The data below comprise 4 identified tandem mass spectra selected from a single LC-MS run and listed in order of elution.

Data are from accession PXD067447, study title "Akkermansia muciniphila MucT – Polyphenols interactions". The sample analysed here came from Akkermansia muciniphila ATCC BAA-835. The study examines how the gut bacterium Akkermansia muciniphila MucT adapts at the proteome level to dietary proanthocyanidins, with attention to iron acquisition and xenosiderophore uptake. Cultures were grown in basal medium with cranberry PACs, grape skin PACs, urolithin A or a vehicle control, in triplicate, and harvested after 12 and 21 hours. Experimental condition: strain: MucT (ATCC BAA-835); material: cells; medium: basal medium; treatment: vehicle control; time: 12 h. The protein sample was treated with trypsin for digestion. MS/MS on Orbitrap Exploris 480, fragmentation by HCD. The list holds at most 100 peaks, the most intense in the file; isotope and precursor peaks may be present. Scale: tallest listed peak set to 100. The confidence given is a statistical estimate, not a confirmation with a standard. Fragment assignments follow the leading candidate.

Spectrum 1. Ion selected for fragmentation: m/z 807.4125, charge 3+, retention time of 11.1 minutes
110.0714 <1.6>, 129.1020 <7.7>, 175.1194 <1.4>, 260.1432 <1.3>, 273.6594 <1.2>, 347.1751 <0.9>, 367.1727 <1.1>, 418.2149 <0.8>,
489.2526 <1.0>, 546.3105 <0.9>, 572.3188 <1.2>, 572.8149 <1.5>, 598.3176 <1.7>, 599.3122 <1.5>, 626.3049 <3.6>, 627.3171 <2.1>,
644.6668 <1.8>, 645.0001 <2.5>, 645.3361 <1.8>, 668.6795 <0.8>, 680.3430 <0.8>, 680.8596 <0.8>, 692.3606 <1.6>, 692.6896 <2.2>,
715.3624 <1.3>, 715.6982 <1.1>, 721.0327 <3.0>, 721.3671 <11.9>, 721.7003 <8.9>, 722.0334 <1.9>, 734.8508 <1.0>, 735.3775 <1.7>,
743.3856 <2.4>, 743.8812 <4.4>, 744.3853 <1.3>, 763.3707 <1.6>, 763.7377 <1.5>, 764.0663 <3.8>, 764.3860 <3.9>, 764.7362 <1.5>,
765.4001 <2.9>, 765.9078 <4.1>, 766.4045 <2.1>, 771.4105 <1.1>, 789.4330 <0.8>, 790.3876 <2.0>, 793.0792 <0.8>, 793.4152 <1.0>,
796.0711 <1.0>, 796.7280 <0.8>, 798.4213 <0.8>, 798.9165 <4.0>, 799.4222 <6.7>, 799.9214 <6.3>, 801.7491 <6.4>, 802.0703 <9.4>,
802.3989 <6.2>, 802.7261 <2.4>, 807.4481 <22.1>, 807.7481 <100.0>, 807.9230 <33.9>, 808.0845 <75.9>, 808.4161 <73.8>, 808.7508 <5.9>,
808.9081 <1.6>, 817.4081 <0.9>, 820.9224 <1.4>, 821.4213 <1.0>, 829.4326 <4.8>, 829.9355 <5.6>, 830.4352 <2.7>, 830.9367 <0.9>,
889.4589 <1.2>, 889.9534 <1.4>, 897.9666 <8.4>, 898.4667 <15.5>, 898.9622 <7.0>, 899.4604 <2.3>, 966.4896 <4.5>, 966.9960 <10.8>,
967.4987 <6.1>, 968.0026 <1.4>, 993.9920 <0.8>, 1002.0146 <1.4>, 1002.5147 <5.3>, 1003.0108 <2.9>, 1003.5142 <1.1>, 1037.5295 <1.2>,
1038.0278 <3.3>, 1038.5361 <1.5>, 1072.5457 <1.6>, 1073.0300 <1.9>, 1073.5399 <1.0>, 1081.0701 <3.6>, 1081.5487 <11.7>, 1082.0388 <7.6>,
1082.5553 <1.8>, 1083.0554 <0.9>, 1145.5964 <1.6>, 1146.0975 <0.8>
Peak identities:
  175.1194 y1
  546.3105 y4
  273.6594 y4^2
  572.3188 y9^2
  680.3430 y11^2
  765.4001 y13^2
  829.4326 y14^2
  897.9666 y15^2
  966.4896 y16^2
  1002.0146 y17^2
  1037.5295 y18^2
  721.0327 y19^3
  763.7377 y20^3
  260.1432 b2
  347.1751 b3
  418.2149 b4
  489.2526 b5
  626.3049 b6
  763.3707 b7
  1073.0300 b19^2
  771.4105 y6-17
  820.9224 y14-17^2
  889.4589 y15-17^2
  1072.5457 y19-17^2
  598.3176 a6
  735.3775 a7
  801.7491 precursor-17^3
  367.1727 internal-SAAH
  110.0714 immonium H
  572.8149 y9^2 iso1
  764.0663 y20^3 iso1
  765.9078 y13^2 iso1
  766.4045 y13^2 iso2
  821.4213 y14-17^2 iso1
  829.9355 y14^2 iso1
  830.4352 y14^2 iso2
  830.9367 y14^2 iso3
  889.9534 y15-17^2 iso1
  898.4667 y15^2 iso1
  898.9622 y15^2 iso2
  899.4604 y15^2 iso3
  1073.5399 b19^2 iso1
Peptide call: MKSAAHHQGLSEQQVLENRTR
How sure: 0.99
Mods: none

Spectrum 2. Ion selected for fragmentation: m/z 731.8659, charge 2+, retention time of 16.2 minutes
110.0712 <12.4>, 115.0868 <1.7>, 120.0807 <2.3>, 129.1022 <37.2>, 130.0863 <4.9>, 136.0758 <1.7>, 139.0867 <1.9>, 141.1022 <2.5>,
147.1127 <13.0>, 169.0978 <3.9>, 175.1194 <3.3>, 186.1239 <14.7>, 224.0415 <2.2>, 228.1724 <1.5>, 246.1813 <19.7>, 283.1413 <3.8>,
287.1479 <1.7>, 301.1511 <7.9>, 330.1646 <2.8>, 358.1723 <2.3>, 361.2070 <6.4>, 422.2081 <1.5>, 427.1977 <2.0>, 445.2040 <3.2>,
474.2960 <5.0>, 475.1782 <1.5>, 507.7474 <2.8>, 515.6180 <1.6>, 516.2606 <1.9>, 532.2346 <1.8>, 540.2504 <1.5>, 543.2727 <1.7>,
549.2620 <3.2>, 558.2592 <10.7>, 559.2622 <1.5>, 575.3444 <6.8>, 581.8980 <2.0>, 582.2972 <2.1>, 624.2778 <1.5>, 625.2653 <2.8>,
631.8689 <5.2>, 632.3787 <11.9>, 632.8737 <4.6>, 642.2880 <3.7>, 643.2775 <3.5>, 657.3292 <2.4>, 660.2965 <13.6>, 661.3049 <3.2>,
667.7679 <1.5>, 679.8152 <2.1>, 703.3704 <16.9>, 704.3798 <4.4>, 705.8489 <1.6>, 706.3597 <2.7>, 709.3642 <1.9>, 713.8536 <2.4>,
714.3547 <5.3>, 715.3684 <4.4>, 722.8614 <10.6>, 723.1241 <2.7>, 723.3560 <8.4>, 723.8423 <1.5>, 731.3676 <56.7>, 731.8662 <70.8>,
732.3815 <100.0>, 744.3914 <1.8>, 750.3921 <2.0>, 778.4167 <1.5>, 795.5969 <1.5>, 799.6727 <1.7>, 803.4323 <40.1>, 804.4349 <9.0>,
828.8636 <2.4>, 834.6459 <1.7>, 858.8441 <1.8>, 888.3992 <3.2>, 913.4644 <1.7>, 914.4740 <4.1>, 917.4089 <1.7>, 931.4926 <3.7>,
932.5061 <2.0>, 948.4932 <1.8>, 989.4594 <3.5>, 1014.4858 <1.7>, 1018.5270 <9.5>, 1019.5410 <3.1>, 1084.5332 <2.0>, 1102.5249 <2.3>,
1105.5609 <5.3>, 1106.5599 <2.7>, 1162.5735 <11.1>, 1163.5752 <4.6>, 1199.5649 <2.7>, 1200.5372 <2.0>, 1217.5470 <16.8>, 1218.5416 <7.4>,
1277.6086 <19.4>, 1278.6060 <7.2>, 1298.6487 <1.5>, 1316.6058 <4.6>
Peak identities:
  147.1127 y1
  246.1813 y2
  361.2070 y3
  474.2960 y4
  575.3444 y5
  803.4323 y7
  931.4926 y8
  1018.5270 y9
  1105.5609 y10
  1162.5735 y11
  1277.6086 y12
  186.1239 b2
  301.1511 b3
  358.1723 b4
  445.2040 b5
  532.2346 b6
  660.2965 b7
  888.3992 b9
  1102.5249 b11
  1217.5470 b12
  1316.6058 b13
  129.1022 y1-18
  130.0863 y1-17
  228.1724 y2-18
  914.4740 y8-17
  169.0978 b2-17
  283.1413 b3-18
  427.1977 b5-18
  642.2880 b7-18
  643.2775 b7-17
  1200.5372 b12-17
  722.8614 precursor-18^2
  731.8662 precursor^2
  330.1646 internal-TLD
  558.2592 internal-PMTLD
  657.3292 internal-PMTLDV
  559.2622 internal-PMTLD iso1
  661.3049 b7 iso1
  804.4349 y7 iso1
  1106.5599 y10 iso1
  1163.5752 y11 iso1
  1218.5416 b12 iso1
  1278.6060 y12 iso1
Peptide call: GKDGSSQPMTLDVK
How sure: 0.99
Mods: none

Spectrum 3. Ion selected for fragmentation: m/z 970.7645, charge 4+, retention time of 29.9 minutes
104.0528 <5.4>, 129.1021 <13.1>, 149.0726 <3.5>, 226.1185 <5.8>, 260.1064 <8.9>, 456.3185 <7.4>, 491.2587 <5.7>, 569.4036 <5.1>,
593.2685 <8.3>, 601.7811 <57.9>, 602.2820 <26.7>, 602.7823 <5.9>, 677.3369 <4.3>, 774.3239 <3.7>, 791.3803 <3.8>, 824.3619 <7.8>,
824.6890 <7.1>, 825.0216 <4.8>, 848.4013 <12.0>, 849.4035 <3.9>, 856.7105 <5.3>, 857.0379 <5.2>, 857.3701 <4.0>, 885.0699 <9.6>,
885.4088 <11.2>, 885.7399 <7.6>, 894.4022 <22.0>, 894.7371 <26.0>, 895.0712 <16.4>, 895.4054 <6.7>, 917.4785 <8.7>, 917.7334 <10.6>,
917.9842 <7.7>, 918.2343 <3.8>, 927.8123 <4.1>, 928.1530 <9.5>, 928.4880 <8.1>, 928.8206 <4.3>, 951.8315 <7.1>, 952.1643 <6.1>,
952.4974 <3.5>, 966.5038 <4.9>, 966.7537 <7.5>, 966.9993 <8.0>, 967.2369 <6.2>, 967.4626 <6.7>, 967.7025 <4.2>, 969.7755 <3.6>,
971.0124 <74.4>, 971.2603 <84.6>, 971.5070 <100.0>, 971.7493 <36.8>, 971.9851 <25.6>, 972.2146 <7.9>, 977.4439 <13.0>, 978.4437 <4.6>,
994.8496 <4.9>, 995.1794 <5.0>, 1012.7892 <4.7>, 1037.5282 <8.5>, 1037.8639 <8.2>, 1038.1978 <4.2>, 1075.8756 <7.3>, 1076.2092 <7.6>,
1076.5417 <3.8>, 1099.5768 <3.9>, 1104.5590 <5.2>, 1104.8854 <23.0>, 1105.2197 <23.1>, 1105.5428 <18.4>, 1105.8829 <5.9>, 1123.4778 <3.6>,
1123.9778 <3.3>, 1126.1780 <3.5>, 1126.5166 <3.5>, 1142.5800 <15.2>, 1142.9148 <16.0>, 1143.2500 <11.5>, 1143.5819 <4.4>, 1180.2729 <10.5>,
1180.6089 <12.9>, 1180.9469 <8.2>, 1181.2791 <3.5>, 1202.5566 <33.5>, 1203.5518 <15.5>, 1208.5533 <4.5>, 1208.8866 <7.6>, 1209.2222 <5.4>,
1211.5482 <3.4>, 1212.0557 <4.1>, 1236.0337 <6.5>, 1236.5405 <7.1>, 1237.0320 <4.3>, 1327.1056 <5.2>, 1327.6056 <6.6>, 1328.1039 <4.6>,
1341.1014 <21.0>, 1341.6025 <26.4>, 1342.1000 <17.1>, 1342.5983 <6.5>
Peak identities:
  927.8123 y27^3
  1104.5590 y32^3
  456.3185 b4
  569.4036 b5
  1037.5282 b19^2
  966.5038 precursor-17^4
  928.1530 y27^3 iso1
  928.4880 y27^3 iso2
  928.8206 y27^3 iso3
  966.7537 precursor-17^4 iso1
  966.9993 precursor-17^4 iso2
Peptide call: TLKLLSDQEAPTLGTDAYRLTVTPQGAHLASGGREGR
How sure: 0.90
Mods: none

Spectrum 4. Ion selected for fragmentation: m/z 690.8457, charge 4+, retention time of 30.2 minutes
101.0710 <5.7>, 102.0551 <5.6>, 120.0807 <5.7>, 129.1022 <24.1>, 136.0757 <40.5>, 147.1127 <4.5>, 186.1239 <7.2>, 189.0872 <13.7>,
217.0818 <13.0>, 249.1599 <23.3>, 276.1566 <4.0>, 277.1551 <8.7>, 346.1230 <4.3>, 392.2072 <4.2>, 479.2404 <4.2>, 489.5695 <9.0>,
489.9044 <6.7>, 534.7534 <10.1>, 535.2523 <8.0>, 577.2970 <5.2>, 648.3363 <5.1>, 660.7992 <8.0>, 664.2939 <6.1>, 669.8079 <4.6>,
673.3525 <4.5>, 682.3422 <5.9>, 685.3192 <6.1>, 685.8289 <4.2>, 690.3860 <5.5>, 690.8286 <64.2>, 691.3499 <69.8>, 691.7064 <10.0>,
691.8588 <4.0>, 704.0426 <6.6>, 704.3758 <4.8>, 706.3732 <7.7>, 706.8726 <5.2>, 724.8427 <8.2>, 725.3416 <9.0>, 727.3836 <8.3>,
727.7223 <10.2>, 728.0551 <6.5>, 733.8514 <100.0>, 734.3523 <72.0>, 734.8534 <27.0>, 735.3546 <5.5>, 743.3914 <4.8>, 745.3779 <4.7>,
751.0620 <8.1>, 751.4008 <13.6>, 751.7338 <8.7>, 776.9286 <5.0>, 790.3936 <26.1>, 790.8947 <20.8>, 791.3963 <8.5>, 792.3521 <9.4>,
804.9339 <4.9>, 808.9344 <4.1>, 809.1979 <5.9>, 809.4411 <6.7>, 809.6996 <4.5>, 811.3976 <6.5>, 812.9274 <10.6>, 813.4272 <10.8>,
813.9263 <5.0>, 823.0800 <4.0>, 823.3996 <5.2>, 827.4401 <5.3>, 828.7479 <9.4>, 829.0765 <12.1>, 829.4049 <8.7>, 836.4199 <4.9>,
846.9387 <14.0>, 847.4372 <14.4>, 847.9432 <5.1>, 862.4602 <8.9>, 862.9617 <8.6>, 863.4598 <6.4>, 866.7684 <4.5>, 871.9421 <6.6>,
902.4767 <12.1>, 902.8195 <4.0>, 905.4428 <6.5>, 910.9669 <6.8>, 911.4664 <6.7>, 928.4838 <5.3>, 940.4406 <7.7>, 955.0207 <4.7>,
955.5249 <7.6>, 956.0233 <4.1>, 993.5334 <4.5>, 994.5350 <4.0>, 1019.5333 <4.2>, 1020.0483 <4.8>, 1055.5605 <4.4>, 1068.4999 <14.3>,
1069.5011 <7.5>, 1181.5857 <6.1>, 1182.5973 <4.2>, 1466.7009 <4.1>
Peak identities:
  147.1127 y1
  276.1566 y2
  685.3192 y10^2
  1466.7009 y11
  733.8514 y11^2
  489.5695 y11^3
  790.3936 y12^2
  846.9387 y13^2
  910.9669 y14^2
  828.7479 y20^3
  277.1551 b2
  577.2970 b5
  648.3363 b6
  811.3976 b7
  940.4406 b8
  1068.4999 b9
  534.7534 b9^2
  1181.5857 b10
  129.1022 y1-18
  724.8427 y11-18^2
  725.3416 y11-17^2
  249.1599 a2
  186.1239 internal-GK
  101.0710 immonium Q
  102.0551 immonium E
  136.0757 immonium Y
  489.9044 y11^3 iso1
  535.2523 b9^2 iso1
  734.3523 y11^2 iso1
  734.8534 y11^2 iso2
  735.3546 y11^2 iso3
  790.8947 y12^2 iso1
  791.3963 y12^2 iso2
  829.0765 y20^3 iso1
  829.4049 y20^3 iso2
  847.4372 y13^2 iso1
  847.9432 y13^2 iso2
  911.4664 y14^2 iso1
  1069.5011 b9 iso1
  1182.5973 b10 iso1
Peptide call: YLGKDAYEQLLPYMQREKEEEK
How sure: 0.99
Mods: none